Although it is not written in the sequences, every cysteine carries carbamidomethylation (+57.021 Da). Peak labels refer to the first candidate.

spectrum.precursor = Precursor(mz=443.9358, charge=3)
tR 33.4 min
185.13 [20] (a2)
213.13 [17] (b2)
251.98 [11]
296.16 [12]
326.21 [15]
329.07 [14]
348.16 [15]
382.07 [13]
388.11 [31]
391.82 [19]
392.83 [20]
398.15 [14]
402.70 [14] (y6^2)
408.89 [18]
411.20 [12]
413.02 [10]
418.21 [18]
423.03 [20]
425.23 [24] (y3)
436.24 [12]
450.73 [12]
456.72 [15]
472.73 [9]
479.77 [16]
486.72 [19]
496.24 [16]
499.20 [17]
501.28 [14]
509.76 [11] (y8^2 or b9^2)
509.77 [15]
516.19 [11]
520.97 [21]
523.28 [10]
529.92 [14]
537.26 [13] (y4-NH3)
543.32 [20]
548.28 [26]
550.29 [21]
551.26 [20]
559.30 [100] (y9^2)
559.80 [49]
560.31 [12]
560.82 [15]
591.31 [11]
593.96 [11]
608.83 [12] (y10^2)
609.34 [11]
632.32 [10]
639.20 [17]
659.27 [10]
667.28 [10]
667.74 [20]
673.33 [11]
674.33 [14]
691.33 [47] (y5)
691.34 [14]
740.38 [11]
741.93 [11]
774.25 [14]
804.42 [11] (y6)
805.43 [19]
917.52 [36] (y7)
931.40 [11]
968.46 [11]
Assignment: LVVTLLHELHR - 0.99
Modified residues: none
Formula: C61H104N18O15
Monoisotopic mass: 1328.7929 Da
Explained intensity: 27%
Bond coverage: 6 of 10
From protein: Putative 3-ketoacyl-CoA thiolase (A0A0F7R290)
Position in protein: 356-366
Order taken from the database: V3-T4, H7-E8, L9-R11

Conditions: Sample origin: Euglena gracilis. Sample conditions: strain: NIES-48; material: cells; treatment: aerobic; medium: nitrogen-free modified Cramer-Myers medium pH 3.5; extract: K-epsilon-GG ubiquitin remnant peptide enrichment; method: timsTOF HT, 60 min gradient, DDA. Digestion of the proteins employed trypsin. Fragments were measured at unit resolution, so match them within 0.5 m/z.